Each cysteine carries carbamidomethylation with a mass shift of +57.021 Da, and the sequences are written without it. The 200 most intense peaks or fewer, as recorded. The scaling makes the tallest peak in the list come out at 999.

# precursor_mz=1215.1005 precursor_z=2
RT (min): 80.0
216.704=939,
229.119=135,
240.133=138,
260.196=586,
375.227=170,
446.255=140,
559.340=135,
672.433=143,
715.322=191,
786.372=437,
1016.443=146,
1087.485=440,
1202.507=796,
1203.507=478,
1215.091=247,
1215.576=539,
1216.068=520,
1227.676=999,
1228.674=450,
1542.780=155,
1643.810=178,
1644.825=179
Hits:
#1 KQEEEAATEADPTEVELLADIK	very strong
Mods: none | Molecular formula: C103H169N25O42 | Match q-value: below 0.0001 | Source protein: Large-conductance mechanosensitive channel (mscL, A0AAX1K4D4) | Neutral mass: 2428.186 Da
Fragment assignments: 260.20 is y2 +IK, 375.23 is y3 +D, 446.26 is y4 +A, 559.34 is y5 +L, 672.43 is y6 +L, 1227.68 is y11, 1542.78 is y14 +EAD, 1643.81 is y15 +T, 715.32 is b6, 786.37 is b7 +A, 1016.44 is b9 +TE, 1087.49 is b10 +A, 1202.51 is b11 +D, 240.13 is b2-NH3, 1215.09 is prec++, 229.12 is internal EV, 1203.51 is b11 isotope, 1228.67 is y11 isotope, 1644.83 is y15 isotope

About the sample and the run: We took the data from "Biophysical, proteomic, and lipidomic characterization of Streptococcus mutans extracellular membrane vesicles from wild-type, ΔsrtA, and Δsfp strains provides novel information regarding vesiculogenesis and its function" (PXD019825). Sample: Streptococcus mutans serotype C. Experimental condition: material: cytoplasmic membrane; medium: Terleckyj defined medium; genotype: sfp deletion. Enzymatic digestion was performed using trypsin. The instrument was Q Exactive HF.